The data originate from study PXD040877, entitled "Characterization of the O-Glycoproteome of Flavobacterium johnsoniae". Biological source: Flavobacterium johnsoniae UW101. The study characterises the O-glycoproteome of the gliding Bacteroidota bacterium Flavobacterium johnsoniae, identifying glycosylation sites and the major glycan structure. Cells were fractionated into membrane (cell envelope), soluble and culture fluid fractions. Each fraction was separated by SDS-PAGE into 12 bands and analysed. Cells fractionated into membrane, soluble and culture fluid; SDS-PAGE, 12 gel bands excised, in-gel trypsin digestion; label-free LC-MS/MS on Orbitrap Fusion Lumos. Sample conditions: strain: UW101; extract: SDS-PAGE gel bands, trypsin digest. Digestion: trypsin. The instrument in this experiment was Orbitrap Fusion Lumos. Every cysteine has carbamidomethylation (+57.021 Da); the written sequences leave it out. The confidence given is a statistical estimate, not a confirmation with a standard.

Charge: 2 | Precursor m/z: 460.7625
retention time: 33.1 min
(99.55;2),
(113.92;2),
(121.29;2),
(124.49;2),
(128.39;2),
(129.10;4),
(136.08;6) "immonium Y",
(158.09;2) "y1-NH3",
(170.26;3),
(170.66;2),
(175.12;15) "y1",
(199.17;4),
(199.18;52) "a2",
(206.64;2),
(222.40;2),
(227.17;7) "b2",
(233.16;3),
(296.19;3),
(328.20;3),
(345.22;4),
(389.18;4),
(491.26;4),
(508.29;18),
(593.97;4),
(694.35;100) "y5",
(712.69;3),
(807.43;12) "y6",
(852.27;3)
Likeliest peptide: ILENIYR
Confidence: fair, 75%
Measured neutral mass: 919.510 Da